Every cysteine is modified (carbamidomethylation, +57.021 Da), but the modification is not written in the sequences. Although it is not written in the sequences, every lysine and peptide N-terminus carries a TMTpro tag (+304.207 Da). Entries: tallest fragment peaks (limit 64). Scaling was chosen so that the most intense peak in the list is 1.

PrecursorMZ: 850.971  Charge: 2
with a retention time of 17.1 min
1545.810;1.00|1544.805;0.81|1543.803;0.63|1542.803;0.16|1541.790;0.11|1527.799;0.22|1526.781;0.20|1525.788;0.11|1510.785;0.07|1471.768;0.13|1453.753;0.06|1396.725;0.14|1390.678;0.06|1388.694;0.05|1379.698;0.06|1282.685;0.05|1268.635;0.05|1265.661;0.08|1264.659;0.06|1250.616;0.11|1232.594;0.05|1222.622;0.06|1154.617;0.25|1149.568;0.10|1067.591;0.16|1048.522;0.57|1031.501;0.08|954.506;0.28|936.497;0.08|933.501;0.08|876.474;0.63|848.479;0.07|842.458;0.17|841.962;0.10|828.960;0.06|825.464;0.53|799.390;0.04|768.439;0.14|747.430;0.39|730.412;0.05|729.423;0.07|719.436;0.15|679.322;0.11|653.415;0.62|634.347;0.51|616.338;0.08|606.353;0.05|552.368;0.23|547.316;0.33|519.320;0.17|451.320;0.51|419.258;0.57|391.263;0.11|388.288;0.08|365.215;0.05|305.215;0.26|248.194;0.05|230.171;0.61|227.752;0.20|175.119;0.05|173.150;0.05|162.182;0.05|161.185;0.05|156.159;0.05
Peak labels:
451.320  y1 +K
552.368  y2 +T
653.415  y3 +T
768.439  y4 +D
825.464  y5 +G
954.506  y6 +E
1067.591  y7 +L
1154.617  y8 +S
1282.685  y9 +Q
419.258  b1 +N
547.316  b2 +Q
634.347  b3 +S
747.430  b4 +L
876.474  b5 +E
933.501  b6 +G
1048.522  b7 +D
1149.568  b8 +T
1250.616  b9 +T
936.497  y6-H2O
1264.659  y9-H2O
1265.661  y9-NH3
616.338  b3-H2O
729.423  b4-H2O
730.412  b4-NH3
1031.501  b7-NH3
391.263  a1
519.320  a2
606.353  a3
719.436  a4
848.479  a5
1222.622  a9
841.962  precursor-H2O(2+)
842.458  precursor-NH3(2+)
305.215  whole tag
Sequences that fit:
  NQSLEGDTTK	secure
Molecular formula: C59[13C]14H123N15[15N]4O26
Backbone bonds with an ion: 9 of 9
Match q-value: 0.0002
Protein: DNA mismatch repair protein Mlh1 (MLH1, P40692)
Organism: Homo sapiens
Measured neutral mass: 1699.927 Da
Residues the ladder does not order: none

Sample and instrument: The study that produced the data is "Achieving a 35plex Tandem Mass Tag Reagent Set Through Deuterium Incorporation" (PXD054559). The sample comes from Homo sapiens. Recorded for this sample: material: cells. Protein digestion was performed with trypsin. Fragmentation was done with HCD.